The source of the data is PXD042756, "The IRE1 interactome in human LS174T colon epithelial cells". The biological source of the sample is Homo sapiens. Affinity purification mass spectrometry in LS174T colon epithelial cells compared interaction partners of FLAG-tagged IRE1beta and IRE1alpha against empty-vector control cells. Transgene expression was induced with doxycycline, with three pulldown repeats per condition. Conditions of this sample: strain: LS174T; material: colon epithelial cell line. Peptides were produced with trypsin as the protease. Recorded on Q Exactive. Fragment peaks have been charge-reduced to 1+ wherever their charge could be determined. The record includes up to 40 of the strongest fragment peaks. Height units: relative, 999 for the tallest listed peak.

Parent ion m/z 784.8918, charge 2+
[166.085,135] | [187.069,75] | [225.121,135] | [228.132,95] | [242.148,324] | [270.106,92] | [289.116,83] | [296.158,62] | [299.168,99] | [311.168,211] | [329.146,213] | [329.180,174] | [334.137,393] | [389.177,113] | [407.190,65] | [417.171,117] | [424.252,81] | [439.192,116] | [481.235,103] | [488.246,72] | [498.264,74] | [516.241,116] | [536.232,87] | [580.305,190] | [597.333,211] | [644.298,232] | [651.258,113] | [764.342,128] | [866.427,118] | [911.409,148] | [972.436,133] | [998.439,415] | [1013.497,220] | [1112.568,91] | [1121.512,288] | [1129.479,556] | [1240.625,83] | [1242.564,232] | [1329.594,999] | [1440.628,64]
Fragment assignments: 166.085 [y(1) +F], 329.146 [y(2) +Y], 972.436 [y(8)], 498.264 [b(5)], 597.333 [b(6) +V], 866.427 [b(9) +PDG], 1013.497 [b(10) +F], 1112.568 [b(11) +V], 1240.625 [b(12) +Q], 439.192 [y(3)-H2O], 296.158 [b(3)-NH3], 481.235 [b(5)-NH3], 580.305 [b(6)-NH3], 242.148 [ALG internal], 270.106 [PDG internal], 299.168 [LGQ internal], 417.171 [PDGF internal], 516.241 [PDGFV internal], 644.298 [PDGFVQ internal]
Putative peptide: QALGQVPDGFVQYF
Conf.: confident, 98%
Chemical formula: C74H105N17O21
Theoretical neutral mass: 1567.7671 Da
Precursor mass error: +1.2 ppm
Intensity explained: 38%
Bond coverage: 7 of 13
Species: Homo sapiens
Order not fixed by the main ion series: Q1-Q5, P7-G9